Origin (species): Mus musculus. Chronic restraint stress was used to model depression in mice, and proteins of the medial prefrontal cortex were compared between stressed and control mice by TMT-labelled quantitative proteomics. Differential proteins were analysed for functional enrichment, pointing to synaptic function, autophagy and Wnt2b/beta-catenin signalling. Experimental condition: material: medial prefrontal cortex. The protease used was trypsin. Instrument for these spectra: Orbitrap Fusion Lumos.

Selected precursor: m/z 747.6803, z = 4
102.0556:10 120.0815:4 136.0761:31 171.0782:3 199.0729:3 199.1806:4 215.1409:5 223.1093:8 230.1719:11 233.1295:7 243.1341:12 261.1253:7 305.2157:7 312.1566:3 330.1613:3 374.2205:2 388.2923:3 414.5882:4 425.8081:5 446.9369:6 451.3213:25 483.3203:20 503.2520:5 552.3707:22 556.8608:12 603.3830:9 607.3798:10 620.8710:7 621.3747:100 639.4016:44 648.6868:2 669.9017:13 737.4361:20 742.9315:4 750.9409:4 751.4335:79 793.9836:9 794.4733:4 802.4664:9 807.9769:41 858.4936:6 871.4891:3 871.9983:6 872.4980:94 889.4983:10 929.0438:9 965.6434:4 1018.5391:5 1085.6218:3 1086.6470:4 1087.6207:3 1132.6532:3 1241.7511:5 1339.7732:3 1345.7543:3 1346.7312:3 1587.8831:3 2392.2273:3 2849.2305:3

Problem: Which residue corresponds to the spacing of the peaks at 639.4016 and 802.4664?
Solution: Between the peaks lies a gap of 163.0648, matching tyrosine (Y), for which the residue mass is 163.0633.

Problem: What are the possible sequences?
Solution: (tmtpro)-LK(tmtpro)DFEPYLEILESYSTK(tmtpro) (confidence 0.99)

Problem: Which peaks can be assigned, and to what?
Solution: 451.3213 (y1); 552.3707 (y2); 639.4016 (y3); 802.4664 (y4); 889.4983 (y5); 1018.5391 (y6); 425.8081 (b2++); 483.3203 (b3++); 1241.7511 (b5); 621.3747 (b5++); 669.9017 (b6++); 751.4335 (b7++); 807.9769 (b8++); 872.4980 (b9++); 929.0438 (b10++); 871.4891 (y5-H2O); 215.1409 (int. LE-CO); 233.1295 (int. PY-CO); 243.1341 (int. LE); 261.1253 (int. PY); 503.2520 (int. EPYL); 102.0556 (Imm-E); 120.0815 (Imm-F); 136.0761 (Imm-Y); 305.2157 (cleaved tag)

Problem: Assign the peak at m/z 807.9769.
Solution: Ion b8++ is the peak at m/z 807.9769: the first 8 residues (LKDFEPYL), charge 2+.

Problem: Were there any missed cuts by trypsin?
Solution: 1 altogether: after K2.

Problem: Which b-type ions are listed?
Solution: b2, b3, b5, b6, b7, b8, b9 and b10.

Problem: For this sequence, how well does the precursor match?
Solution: m/z calculated: 747.6754. Resulting error: +6.6 ppm.